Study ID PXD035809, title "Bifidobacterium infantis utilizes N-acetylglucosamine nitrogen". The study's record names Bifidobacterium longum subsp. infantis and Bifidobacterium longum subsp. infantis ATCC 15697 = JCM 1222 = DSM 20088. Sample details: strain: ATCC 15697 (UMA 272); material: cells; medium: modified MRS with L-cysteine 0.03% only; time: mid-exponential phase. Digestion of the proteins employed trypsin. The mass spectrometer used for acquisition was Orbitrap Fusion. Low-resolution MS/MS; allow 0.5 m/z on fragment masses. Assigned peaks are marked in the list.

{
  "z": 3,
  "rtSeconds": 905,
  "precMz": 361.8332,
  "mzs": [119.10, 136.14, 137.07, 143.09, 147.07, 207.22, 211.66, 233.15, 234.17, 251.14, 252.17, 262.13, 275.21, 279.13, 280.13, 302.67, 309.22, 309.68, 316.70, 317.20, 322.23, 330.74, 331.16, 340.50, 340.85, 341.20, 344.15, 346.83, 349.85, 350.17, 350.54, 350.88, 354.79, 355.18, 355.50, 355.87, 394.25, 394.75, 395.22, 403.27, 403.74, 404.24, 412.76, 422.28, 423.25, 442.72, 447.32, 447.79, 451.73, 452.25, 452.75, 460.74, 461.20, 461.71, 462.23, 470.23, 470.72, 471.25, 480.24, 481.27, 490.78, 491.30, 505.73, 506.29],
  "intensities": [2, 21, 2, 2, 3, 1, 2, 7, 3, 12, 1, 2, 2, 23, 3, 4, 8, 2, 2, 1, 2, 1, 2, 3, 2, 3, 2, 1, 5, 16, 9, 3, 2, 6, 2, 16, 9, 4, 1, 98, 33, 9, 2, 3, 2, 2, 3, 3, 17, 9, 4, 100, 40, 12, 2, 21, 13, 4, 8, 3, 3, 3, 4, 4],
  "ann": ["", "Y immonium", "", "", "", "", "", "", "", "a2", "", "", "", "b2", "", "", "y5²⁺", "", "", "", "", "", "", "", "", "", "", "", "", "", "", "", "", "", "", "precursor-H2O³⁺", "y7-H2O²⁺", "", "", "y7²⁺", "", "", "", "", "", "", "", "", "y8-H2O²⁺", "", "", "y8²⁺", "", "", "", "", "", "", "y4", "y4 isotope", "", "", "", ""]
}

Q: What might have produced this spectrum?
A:
1. YDSTHGTFR	high, 99%

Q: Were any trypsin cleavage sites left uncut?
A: Count: 0.

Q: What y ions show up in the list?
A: y4, y5, y7 and y8.